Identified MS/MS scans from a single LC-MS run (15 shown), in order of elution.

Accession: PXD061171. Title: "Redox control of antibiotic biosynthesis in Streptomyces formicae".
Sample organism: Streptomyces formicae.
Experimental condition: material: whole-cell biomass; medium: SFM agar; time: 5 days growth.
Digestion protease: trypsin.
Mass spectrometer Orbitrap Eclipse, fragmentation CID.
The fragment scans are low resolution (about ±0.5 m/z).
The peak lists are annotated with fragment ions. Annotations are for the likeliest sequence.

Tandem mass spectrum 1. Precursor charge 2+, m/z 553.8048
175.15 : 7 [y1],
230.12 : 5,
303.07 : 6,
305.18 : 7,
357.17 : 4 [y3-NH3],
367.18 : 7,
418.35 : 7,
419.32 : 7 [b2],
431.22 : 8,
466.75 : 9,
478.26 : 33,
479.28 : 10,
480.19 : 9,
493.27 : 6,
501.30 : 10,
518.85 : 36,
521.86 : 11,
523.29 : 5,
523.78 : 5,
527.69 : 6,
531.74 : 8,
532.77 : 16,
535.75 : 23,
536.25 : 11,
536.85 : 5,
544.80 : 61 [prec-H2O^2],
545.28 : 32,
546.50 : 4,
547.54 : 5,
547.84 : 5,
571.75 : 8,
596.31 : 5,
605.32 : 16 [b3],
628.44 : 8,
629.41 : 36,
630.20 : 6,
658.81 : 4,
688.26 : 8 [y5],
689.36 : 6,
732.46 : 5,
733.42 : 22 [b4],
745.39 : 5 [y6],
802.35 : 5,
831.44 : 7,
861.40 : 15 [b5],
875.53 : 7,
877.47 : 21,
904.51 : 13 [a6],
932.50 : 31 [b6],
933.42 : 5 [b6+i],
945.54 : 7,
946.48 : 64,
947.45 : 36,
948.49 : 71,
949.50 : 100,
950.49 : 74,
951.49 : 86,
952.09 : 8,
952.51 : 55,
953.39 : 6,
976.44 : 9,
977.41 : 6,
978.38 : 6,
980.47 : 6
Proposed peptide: (+304.21)-GGWQQAR, probability 90%
Cleavages seen: 6 of 6
Precursor neutral mass: 1105.595 Da

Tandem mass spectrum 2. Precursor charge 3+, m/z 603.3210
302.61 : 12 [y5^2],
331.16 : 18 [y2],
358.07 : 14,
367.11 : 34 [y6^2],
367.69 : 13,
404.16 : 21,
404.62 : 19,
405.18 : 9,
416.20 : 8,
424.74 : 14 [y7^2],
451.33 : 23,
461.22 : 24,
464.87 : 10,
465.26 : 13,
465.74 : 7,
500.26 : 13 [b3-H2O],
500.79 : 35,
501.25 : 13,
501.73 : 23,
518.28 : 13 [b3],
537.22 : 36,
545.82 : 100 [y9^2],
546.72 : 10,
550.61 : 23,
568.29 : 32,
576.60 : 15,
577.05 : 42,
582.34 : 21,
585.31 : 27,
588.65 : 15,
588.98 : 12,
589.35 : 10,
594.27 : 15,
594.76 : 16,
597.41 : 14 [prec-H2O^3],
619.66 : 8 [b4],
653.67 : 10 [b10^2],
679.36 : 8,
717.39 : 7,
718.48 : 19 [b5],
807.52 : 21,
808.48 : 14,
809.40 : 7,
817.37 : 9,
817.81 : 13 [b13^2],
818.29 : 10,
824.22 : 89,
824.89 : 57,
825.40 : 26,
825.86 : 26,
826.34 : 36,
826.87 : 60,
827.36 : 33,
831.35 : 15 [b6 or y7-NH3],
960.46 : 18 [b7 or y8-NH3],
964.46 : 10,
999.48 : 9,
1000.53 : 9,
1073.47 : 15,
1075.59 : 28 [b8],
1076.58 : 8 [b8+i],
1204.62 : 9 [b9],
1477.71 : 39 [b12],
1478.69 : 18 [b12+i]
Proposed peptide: (+304.21)-AAATVIEDETGDRR, probability 99%
Cleavages seen: 9 of 13
Precursor neutral mass: 1806.941 Da

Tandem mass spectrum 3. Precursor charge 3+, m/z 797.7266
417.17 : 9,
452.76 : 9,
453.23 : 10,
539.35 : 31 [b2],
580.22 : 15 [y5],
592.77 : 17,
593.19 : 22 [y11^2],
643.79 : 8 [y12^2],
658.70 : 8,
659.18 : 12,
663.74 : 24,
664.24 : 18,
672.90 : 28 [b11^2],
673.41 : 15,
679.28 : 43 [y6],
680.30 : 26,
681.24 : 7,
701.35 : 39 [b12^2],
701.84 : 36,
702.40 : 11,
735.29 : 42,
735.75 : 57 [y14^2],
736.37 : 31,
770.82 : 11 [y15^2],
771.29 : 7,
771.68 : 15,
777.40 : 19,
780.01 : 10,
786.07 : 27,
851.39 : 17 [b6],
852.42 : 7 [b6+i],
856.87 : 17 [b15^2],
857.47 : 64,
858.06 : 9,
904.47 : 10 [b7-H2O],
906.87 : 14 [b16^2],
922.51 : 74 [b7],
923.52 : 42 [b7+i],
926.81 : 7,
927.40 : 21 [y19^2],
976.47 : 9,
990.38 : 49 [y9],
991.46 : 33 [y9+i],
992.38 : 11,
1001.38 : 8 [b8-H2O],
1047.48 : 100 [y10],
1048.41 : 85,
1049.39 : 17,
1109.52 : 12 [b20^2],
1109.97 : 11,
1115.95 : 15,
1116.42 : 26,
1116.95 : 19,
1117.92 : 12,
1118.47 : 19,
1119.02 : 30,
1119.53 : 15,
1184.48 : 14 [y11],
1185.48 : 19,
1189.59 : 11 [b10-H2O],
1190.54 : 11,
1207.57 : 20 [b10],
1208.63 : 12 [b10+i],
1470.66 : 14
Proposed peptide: (+304.21)-SFPGGTAPSTHGPVDVSSAC(+57.02)R, probability 99%
Cleavages seen: 10 of 20
Precursor neutral mass: 2390.158 Da

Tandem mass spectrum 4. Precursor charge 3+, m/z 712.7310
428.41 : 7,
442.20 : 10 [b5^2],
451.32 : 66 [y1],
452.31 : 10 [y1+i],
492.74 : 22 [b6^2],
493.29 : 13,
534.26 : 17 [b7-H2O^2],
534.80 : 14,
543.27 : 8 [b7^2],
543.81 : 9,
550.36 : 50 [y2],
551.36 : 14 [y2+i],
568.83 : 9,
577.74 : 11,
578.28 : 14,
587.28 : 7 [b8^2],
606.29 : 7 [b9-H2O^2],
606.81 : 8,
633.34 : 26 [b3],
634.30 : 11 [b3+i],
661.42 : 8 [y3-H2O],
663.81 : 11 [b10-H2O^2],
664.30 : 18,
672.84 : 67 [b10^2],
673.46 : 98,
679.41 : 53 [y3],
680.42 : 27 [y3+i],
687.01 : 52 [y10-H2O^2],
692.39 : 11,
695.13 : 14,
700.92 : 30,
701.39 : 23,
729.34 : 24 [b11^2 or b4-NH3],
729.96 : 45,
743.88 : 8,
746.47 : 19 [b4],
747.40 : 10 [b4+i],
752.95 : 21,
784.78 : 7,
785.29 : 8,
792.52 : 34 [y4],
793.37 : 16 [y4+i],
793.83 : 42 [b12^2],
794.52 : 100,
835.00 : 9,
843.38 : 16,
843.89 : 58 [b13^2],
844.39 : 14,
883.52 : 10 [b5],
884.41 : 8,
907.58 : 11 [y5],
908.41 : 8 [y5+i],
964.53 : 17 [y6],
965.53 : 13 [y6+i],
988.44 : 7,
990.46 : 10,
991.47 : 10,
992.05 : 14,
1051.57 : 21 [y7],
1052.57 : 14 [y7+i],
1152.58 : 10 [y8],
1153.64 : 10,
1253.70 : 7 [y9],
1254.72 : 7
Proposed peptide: (+304.21)-QAELHTTSGDIEVK(+304.21), probability 99%
Cleavages seen: 11 of 13
Precursor neutral mass: 2135.171 Da

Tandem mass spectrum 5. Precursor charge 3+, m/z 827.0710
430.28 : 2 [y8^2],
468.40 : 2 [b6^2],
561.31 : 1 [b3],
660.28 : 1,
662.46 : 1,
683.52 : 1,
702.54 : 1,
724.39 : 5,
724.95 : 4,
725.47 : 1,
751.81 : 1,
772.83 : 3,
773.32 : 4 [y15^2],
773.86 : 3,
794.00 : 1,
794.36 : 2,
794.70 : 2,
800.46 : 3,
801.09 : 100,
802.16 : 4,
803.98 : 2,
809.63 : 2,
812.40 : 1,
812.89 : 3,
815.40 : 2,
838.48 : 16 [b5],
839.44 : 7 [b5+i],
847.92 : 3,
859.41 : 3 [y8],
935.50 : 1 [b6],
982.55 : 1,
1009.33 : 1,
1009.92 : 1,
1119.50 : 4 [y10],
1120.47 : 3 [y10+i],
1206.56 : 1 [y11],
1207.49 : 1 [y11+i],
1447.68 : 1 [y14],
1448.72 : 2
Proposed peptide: (+304.21)-QGAYNPPPGSSPYPGLEC(+57.02)AGR, probability 90%
Cleavages seen: 7 of 20
Precursor neutral mass: 2478.191 Da

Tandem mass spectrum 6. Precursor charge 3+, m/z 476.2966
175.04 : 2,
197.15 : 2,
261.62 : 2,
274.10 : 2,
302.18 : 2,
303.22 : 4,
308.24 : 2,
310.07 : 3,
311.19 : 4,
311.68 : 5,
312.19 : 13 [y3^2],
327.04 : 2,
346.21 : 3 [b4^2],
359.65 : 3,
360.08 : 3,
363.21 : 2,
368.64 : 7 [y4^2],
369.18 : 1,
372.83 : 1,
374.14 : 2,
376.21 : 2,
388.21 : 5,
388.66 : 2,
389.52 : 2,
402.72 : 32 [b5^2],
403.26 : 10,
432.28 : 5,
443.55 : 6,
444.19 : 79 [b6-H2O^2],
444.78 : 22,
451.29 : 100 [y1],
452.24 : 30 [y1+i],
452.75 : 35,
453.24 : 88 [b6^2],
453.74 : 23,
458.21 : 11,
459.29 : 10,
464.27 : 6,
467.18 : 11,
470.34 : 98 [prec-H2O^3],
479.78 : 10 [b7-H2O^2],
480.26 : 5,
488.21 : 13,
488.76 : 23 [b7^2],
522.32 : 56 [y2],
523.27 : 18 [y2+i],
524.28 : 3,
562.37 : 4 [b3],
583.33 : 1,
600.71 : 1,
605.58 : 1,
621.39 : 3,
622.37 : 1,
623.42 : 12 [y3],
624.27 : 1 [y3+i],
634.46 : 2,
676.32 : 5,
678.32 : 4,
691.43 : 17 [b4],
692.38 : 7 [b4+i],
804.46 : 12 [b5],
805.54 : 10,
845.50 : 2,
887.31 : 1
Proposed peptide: (+304.21)-SGLELTAK(+304.21), probability 99%
Cleavages seen: 5 of 7
Precursor neutral mass: 1425.868 Da

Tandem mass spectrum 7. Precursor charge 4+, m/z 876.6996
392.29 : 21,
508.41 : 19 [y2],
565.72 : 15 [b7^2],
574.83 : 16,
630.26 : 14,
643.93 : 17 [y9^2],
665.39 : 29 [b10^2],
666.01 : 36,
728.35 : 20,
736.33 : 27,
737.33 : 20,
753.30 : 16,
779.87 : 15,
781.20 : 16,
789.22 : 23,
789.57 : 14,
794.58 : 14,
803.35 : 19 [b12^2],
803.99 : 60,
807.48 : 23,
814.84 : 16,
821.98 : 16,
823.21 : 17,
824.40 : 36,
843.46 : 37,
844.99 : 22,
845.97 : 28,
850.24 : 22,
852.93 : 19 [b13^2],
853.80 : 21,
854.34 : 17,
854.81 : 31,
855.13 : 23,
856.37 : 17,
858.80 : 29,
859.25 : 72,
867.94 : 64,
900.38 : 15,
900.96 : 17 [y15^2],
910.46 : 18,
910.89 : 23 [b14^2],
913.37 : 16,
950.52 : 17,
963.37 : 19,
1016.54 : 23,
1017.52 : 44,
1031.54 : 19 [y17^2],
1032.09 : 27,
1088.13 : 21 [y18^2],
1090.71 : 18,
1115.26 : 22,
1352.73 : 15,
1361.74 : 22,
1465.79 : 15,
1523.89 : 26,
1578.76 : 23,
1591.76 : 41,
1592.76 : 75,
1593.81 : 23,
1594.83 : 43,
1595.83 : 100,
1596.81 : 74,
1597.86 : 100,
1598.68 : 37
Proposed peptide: (+304.21)-YGENPHQGAALYVDGNGGLAEAEQLHGK(+304.21), probability 90%
Cleavages seen: 8 of 27
Precursor neutral mass: 3502.769 Da

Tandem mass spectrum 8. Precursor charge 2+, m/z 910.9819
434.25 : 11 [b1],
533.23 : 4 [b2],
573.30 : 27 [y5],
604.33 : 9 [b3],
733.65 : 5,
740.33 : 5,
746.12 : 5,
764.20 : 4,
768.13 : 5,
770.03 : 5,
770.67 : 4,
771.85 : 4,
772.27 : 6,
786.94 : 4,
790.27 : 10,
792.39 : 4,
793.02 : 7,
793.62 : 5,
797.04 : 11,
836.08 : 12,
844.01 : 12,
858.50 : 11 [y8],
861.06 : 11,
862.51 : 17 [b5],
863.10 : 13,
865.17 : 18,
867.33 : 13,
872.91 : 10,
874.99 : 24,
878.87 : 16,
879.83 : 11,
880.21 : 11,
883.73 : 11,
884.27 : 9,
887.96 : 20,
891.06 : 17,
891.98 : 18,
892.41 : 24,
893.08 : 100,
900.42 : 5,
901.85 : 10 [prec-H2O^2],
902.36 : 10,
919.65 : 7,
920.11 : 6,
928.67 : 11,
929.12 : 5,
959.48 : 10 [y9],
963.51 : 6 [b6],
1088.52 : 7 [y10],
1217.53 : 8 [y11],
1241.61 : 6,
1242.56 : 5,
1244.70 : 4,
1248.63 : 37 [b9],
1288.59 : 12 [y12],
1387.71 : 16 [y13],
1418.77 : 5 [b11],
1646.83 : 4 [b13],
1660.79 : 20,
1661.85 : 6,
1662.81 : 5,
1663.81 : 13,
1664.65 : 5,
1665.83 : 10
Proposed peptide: (+304.21)-EVAEETGLDAVVER, probability 99%
Cleavages seen: 9 of 13
Precursor neutral mass: 1819.949 Da

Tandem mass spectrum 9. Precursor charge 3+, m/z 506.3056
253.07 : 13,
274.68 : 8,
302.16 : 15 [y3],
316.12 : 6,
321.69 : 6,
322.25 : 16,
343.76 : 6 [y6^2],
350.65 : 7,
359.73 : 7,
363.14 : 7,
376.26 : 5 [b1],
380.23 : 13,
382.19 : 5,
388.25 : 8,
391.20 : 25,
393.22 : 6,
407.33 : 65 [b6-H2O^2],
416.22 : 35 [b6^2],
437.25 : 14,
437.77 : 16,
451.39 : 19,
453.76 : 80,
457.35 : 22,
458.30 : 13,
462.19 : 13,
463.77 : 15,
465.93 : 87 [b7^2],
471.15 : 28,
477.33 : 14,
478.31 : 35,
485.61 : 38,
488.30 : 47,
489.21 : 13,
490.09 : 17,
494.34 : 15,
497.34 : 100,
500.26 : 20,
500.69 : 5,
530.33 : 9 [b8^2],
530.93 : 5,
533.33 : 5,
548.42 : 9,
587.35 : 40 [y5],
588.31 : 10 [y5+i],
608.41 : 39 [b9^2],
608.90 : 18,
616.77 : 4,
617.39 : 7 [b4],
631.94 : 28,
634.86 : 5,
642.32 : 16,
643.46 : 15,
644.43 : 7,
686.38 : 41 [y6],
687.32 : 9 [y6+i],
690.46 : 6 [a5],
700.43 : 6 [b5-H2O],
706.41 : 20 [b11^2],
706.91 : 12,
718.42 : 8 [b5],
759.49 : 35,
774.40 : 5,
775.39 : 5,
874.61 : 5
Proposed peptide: (+304.21)-AAVATLVERPVS, probability 99%
Cleavages seen: 8 of 11
Precursor neutral mass: 1515.895 Da

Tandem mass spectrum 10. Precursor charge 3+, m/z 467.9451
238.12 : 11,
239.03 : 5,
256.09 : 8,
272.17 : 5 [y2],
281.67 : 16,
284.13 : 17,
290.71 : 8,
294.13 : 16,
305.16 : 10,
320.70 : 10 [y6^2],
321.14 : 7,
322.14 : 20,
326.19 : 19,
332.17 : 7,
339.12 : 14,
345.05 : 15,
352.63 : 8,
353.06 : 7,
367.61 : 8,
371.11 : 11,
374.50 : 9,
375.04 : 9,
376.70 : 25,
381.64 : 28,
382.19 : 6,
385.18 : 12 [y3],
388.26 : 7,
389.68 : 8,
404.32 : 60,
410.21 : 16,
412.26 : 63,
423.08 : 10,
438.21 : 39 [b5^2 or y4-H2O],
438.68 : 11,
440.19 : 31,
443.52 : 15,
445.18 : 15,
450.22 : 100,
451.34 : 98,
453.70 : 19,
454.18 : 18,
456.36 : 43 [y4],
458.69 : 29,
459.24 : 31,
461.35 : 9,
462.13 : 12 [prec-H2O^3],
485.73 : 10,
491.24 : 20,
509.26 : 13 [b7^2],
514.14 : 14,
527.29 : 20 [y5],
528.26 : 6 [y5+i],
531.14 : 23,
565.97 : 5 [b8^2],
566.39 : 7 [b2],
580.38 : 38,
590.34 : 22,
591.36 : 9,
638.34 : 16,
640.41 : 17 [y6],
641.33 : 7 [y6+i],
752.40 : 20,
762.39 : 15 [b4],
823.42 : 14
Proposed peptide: (+304.21)-C(+57.02)TPVLAALPR, probability 90%
Cleavages seen: 6 of 9
Precursor neutral mass: 1400.813 Da

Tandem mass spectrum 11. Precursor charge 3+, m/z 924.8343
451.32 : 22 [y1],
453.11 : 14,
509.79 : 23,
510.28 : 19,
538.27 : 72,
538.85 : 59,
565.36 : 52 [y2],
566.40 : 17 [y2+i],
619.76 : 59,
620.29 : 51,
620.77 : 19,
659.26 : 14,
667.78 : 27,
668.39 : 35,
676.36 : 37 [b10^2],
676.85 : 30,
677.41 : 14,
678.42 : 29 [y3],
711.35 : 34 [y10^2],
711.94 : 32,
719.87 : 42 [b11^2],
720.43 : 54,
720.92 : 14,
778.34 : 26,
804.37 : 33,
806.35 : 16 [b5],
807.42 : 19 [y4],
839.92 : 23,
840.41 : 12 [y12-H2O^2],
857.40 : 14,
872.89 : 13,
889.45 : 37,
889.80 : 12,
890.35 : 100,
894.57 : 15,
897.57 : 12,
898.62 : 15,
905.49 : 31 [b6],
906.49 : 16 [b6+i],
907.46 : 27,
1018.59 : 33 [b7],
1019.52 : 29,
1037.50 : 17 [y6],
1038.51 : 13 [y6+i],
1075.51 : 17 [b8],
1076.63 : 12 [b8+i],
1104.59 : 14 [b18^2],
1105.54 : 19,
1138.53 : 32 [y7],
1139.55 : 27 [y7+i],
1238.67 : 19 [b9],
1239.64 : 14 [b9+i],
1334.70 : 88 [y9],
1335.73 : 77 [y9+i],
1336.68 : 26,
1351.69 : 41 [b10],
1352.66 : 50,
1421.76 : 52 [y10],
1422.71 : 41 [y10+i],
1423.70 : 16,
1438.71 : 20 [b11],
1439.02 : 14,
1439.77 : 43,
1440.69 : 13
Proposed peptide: (+304.21)-SNTAQVLGYLSPVTDDEINK(+304.21), probability 99%
Cleavages seen: 13 of 19
Precursor neutral mass: 2771.481 Da

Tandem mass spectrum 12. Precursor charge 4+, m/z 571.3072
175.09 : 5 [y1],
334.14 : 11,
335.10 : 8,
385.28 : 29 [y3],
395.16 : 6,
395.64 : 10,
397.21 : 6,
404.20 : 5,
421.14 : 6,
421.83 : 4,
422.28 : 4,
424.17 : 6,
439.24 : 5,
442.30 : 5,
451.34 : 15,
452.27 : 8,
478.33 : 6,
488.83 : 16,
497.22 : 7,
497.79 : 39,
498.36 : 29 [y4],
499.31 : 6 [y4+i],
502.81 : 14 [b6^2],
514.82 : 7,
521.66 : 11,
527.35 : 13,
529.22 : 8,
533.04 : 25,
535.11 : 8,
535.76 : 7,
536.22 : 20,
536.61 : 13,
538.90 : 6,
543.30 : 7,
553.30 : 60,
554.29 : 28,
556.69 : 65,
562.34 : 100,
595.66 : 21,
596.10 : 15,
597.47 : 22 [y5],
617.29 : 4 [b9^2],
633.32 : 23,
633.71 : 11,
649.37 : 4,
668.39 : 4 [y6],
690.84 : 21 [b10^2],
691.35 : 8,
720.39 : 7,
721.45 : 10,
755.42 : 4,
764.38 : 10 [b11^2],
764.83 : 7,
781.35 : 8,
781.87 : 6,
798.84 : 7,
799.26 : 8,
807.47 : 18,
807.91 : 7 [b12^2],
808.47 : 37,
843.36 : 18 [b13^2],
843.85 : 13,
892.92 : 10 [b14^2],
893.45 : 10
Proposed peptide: (+304.21)-AELRDDGDGFFSAVLPLR, probability 99%
Cleavages seen: 9 of 17
Precursor neutral mass: 2281.200 Da

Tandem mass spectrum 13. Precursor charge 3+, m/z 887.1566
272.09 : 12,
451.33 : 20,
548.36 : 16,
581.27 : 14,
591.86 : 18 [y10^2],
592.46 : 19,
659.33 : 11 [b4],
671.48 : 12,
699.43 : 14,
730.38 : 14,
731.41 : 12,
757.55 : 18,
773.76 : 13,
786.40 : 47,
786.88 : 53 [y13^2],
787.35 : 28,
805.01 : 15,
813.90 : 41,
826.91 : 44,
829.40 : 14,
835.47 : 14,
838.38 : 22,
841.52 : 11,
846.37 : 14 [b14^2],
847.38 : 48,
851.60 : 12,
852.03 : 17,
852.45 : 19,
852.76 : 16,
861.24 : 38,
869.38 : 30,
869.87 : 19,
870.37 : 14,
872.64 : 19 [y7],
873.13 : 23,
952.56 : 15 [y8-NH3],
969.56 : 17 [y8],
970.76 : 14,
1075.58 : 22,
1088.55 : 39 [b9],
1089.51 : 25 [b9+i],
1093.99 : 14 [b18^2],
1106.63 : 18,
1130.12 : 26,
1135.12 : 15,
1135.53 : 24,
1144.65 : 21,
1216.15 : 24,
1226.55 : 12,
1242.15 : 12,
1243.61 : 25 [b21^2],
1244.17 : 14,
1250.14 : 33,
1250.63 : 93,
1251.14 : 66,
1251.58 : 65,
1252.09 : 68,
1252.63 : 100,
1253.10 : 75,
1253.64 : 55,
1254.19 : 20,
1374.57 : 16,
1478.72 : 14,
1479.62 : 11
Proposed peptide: (+304.21)-SGPLAATADLFEGRPWVLTPTR, probability 90%
Cleavages seen: 7 of 21
Precursor neutral mass: 2658.448 Da

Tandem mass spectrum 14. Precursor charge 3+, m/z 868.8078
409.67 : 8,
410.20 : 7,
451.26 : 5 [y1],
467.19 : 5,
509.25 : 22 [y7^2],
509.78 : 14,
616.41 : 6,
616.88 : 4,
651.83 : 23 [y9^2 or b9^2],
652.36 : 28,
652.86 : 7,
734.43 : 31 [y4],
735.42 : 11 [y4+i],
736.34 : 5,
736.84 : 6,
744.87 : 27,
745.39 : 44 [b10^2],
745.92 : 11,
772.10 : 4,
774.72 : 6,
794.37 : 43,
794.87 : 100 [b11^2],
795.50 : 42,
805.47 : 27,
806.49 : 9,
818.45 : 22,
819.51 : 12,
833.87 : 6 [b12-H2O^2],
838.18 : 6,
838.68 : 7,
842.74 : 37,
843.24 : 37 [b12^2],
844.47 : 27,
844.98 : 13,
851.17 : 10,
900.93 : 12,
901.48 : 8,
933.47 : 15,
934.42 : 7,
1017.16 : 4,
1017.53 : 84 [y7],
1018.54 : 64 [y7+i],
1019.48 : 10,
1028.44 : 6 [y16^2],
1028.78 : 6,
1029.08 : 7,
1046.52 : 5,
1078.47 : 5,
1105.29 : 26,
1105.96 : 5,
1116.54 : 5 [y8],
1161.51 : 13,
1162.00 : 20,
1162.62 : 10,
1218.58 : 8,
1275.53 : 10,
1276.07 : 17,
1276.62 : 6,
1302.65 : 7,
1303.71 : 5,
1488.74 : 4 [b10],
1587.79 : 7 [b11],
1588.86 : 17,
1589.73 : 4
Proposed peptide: (+304.21)-FPQPWTVAAWVPGEPADK(+304.21), probability 90%
Cleavages seen: 6 of 17
Precursor neutral mass: 2603.402 Da

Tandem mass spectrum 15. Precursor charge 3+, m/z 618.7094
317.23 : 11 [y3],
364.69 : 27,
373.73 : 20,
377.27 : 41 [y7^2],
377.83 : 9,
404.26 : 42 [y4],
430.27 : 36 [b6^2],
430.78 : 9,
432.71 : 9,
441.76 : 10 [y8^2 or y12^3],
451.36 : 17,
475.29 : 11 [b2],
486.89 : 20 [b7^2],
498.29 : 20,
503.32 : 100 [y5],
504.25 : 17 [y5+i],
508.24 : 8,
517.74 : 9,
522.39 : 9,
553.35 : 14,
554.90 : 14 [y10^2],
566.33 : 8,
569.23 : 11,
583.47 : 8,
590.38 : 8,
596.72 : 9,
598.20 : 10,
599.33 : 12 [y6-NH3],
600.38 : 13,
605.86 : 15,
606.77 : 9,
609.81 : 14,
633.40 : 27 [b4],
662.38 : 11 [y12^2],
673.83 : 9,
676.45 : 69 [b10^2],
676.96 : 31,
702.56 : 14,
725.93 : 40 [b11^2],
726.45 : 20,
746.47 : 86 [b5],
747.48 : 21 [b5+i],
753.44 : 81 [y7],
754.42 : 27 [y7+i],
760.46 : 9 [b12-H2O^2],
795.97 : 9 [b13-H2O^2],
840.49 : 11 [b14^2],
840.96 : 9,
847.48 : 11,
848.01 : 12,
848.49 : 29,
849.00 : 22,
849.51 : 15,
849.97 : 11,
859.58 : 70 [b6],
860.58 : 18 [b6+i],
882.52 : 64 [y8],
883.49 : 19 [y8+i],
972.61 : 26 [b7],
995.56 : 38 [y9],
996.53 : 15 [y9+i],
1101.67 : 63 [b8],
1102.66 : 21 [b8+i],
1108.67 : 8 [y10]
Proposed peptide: (+304.21)-GIGTLLLEHLVSAAR, probability 99%
Cleavages seen: 11 of 14
Precursor neutral mass: 1853.106 Da